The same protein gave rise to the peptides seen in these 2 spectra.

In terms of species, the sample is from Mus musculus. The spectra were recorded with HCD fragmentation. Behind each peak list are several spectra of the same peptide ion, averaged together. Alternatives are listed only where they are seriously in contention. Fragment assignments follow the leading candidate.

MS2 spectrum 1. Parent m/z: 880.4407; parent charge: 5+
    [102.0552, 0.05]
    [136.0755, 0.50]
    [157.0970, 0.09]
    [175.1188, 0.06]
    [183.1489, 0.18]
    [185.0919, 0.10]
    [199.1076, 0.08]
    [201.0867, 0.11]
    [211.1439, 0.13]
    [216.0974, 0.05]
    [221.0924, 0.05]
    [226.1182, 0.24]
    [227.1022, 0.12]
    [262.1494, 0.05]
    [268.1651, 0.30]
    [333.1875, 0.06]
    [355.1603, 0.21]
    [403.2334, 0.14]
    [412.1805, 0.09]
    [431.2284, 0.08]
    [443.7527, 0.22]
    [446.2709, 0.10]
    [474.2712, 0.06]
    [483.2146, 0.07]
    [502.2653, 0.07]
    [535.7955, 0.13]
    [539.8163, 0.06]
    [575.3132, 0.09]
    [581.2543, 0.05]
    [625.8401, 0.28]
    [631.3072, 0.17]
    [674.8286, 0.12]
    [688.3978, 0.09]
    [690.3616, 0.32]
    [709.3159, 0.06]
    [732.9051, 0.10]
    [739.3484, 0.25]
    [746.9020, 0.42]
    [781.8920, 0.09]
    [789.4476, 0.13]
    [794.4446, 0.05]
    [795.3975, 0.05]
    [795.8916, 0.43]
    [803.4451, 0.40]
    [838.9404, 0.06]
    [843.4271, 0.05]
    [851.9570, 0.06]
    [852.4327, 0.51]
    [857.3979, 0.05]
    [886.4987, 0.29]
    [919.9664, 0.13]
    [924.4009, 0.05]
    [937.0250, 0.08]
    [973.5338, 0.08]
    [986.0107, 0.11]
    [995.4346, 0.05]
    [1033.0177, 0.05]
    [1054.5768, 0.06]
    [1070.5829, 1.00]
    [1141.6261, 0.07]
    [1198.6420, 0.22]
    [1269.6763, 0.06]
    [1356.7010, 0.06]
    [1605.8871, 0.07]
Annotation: 175.1188 is y(1), 262.1494 is y(2), 333.1875 is y(3), 446.2709 is y(4), 575.3132 is y(5), 688.3978 is y(6), 789.4476 is y(7), 886.4987 is y(8), 443.7527 is y(8)++, 973.5338 is y(9), 1070.5829 is y(10), 535.7955 is y(10)++, 1141.6261 is y(11), 1198.6420 is y(12), 1269.6763 is y(13), 1356.7010 is y(14), 919.9664 is y(19)++, 1033.0177 is y(21)++, 674.8286 is b(10)++, 739.3484 is b(11)++, 795.8916 is b(12)++, 852.4327 is b(13)++, 986.0107 is b(16)++, 539.8163 is b(8)-H3PO4++, 625.8401 is b(10)-H3PO4++, 690.3616 is b(11)-H3PO4++, 746.9020 is b(12)-H3PO4++, 1605.8871 is b(13)-H3PO4, 803.4451 is b(13)-H3PO4++, 843.4271 is b(13)-H2O++, 937.0250 is b(16)-H3PO4++, 157.0970 is int. PS-CO, 183.1489 is int. LP-CO, 185.0919 is int. PS, 199.1076 is int. PT, 201.0867 is int. AE, 211.1439 is int. LP, 216.0974 is int. GAS, 221.0924 is int. GY, 226.1182 is int. PQ, 227.1022 is int. EP, 268.1651 is int. PLG, 355.1603 is int. EPQ, 412.1805 is int. PQEG, 431.2284 is int. PLGY, 483.2146 is int. PQEGA, 502.2653 is int. PLGYA, 581.2543 is int. PEPQE, 631.3072 is int. PLGYAE, 102.0552 is E immonium, 136.0755 is Y immonium
Peptide: (itraq4)-GVHK(itraq4)EGS(ph)LGDELLPLGYAEPEPQEGASAGAPSPTLELASR [near certain, 99%]

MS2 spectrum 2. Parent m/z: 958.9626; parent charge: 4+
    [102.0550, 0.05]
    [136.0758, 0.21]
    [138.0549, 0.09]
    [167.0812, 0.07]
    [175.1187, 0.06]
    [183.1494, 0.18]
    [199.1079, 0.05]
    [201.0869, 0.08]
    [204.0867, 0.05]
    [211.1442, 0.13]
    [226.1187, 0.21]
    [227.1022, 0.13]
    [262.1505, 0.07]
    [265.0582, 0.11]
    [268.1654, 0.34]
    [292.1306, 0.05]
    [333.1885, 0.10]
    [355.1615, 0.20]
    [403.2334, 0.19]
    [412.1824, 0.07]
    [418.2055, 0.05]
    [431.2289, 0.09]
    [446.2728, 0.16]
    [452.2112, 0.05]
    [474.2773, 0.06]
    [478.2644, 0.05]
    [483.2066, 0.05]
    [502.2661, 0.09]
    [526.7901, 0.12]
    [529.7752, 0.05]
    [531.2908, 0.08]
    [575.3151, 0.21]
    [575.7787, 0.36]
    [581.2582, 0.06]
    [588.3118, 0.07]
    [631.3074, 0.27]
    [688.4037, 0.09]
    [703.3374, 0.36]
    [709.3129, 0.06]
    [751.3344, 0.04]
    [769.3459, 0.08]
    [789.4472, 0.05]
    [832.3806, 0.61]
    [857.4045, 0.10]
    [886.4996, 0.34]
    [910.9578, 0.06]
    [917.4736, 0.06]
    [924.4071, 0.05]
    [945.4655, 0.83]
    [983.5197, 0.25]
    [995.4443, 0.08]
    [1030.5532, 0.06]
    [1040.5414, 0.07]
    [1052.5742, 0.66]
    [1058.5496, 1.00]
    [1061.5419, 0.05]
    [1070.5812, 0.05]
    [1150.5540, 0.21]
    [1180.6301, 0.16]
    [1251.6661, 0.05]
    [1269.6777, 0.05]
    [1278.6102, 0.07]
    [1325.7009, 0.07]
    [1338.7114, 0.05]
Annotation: 175.1187 is y(1), 262.1505 is y(2), 333.1885 is y(3), 446.2728 is y(4), 575.3151 is y(5), 688.4037 is y(6), 789.4472 is y(7), 886.4996 is y(8), 1150.5540 is y(10), 575.7787 is y(10)++, 1278.6102 is y(12), 418.2055 is b(3), 531.2908 is b(4), 588.3118 is b(5), 703.3374 is b(6), 832.3806 is b(7), 945.4655 is b(8), 1058.5496 is b(9), 1325.7009 is b(12), 478.2644 is y(9)-H3PO4++, 1052.5742 is y(10)-H3PO4, 526.7901 is y(10)-H3PO4++, 1180.6301 is y(12)-H3PO4, 1251.6661 is y(13)-H3PO4, 1338.7114 is y(14)-H3PO4, 910.9578 is y(19)-H3PO4++, 1040.5414 is b(9)-H2O, 917.4736 is a(8), 1030.5532 is a(9), 183.1494 is int. LP-CO, 199.1079 is int. PT, 201.0869 is int. AE, 211.1442 is int. LP, 226.1187 is int. PQ, 227.1022 is int. EP, 265.0582 is int. PS(ph), 268.1654 is int. PLG, 292.1306 is int. GYA, 355.1615 is int. EPQ, 412.1824 is int. PQEG, 431.2289 is int. PLGY, 452.2112 is int. PEPQ, 502.2661 is int. PLGYA, 581.2582 is int. PEPQE, 631.3074 is int. PLGYAE, 102.0550 is E immonium, 136.0758 is Y immonium
Peptide: (itraq4)-EGSLGDELLPLGYAEPEPQEGASAGAPS(ph)PTLELASR [near certain, 99%]

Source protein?
BTB/POZ domain-containing protein KCTD12 (Kctd12, Q6WVG3).

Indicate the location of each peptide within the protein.
GVHKEGSLGDELLPLGYAEPEPQEGASAGAPSPTLELASR (147-186), EGSLGDELLPLGYAEPEPQEGASAGAPSPTLELASR (151-186).

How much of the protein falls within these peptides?
Coverage 12% (40/327 residues).